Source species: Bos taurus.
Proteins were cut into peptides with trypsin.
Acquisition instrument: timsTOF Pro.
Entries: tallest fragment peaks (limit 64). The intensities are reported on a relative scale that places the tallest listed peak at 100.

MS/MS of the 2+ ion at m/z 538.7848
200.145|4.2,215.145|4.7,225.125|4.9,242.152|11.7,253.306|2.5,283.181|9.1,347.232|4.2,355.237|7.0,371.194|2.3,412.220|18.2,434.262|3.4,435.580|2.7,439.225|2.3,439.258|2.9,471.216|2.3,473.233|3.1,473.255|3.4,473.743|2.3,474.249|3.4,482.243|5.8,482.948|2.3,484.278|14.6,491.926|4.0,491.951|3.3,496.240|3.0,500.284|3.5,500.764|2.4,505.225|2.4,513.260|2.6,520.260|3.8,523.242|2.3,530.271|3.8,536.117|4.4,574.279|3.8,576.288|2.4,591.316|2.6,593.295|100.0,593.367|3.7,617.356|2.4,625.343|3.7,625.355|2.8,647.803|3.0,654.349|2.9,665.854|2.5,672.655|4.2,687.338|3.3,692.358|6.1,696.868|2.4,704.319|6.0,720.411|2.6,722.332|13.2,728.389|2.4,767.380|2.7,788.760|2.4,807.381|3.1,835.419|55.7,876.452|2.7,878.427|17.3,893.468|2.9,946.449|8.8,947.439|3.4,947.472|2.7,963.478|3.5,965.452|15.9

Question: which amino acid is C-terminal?
That is tyrosine (Y).

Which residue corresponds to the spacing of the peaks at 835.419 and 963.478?
Here the gap is 128.059, a match for glutamine (Q) with its residue mass of 128.059.

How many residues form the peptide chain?
9 amino acid residues.

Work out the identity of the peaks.
593.295 -> y5 | 835.419 -> y7 | 412.220 -> internal EPGK | 484.278 -> b4 | 722.332 -> y6 | 242.152 -> b2 | 946.449 -> y8-NH3 | 355.237 -> b3 | 704.319 -> y6-H2O | 482.243 -> y8^2+ | 225.125 -> b2-NH3 | 530.271 -> precursor-NH3^2+ | 963.478 -> y8 | 473.233 -> y8-H2O^2+ | 496.240 -> y4 | 439.225 -> y3 | 371.194 -> internal QLE

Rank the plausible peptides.
LQLEPGKEY, 99%

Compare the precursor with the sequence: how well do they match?
Taking 538.7848 as the calculated m/z, the error equals +0.1 ppm.